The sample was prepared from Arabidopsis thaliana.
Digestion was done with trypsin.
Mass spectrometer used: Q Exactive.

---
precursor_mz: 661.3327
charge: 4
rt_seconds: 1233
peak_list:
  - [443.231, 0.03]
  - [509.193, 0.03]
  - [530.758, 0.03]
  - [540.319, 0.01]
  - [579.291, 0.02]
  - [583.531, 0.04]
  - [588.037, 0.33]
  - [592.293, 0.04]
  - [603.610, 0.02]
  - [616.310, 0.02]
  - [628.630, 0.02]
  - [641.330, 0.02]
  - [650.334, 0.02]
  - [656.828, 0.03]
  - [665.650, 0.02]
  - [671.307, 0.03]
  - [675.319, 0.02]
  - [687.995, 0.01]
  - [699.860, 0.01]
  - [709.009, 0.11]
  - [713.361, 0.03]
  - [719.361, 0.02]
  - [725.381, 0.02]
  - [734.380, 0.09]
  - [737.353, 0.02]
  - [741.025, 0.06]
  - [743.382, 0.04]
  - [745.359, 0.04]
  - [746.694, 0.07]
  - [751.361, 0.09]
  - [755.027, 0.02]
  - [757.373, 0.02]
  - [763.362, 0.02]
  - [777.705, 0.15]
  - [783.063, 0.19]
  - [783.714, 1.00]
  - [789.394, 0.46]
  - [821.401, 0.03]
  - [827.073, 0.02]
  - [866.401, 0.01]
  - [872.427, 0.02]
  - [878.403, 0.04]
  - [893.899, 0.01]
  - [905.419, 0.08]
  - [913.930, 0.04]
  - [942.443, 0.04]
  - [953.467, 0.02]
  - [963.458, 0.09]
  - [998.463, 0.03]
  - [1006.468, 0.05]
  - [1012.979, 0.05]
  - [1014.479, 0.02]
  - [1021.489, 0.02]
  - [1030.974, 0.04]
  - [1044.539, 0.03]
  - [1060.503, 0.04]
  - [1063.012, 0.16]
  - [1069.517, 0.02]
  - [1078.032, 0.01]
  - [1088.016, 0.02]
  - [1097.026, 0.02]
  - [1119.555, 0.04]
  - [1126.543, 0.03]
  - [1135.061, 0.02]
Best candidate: GQQAPRPAHTPGTVSPPPENEATFR
Certainty: highly likely, 90%
Mods: none
Precursor mass error: +0.7 ppm
Bonds covered: 9 of 24
Neutral mass: 2641.302 Da
Residues whose order the peaks leave open: G1-T10, G12-T13, N20-R25
Fragment ions:
| m/z | ion |
|---|---|
| 737.35 | y(6) |
| 866.40 | y(7) +E |
| 963.46 | y(8) +P |
| 1060.50 | y(9) +P |
| 530.76 | y(9)++ |
| 579.29 | y(10)++ +P |
| 751.36 | y(14)++ |
| 1044.54 | b(10) |
| 650.33 | b(13)++ +PGT |
| 699.86 | b(14)++ +V |
| 743.38 | b(15)++ +S |
| 953.47 | b(19)++ |
| 719.36 | y(6)-H2O |
| 789.39 | b(8)-NH3 |
| 641.33 | b(13)-H2O++ |
| 734.38 | b(15)-H2O++ |
| 656.83 | prec-H2O++++ |